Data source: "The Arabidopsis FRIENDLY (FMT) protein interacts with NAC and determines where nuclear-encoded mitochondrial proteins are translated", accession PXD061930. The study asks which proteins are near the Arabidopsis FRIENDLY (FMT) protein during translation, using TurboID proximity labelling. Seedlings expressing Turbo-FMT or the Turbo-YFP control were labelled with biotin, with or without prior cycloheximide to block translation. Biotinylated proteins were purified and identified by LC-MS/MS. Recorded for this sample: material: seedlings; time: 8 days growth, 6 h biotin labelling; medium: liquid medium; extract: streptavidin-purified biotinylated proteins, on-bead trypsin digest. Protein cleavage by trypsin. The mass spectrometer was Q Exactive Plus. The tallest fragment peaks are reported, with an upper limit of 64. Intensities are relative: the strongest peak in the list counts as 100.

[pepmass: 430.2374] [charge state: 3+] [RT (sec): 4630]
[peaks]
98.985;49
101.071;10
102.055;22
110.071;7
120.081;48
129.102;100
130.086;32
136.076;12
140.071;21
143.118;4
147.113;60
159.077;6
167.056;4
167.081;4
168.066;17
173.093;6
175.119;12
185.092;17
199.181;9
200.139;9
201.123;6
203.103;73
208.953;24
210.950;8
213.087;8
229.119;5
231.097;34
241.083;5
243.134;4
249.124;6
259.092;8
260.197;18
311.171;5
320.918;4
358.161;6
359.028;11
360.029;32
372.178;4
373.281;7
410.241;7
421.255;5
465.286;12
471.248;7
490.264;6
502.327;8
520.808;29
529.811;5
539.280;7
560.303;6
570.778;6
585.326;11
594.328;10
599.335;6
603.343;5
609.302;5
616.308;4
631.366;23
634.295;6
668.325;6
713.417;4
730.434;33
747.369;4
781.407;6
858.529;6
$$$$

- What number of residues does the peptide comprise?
  Length: 11 residues.

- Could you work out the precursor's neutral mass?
  From (m/z − 1.00728) × 3 we get 1287.690 Da.

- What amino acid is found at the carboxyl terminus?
  Lysine (K)

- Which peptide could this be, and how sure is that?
  TEEAKVEELIK 99%

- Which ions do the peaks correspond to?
  - y1 +K, 147.113
- y2 +I, 260.197
- y3 +L, 373.281
- y4 +E, 502.327
- y5 +E, 631.366
- y6 +V, 730.434
- y7 +K, 858.529
- y8^2+ +A, 465.286
- y9^2+ +E, 529.811
- y10^2+ +E, 594.328
- b2 +TE, 231.097
- y1-H2O, 129.102
- y1-NH3, 130.086
- y7-NH3^2+, 421.255
- y9-H2O^2+, 520.808
- y10-H2O^2+, 585.326
- b2-H2O, 213.087
- a2, 203.103
- internal AK, 200.139
- internal VE-CO, 201.123
- internal VE, 229.119
- internal EE-H2O, 241.083
- internal EL, 243.134
- internal EE, 259.092
- internal VEE, 358.161
- internal EEL, 372.178
- internal VEEL, 471.248
- Imm-E, 102.055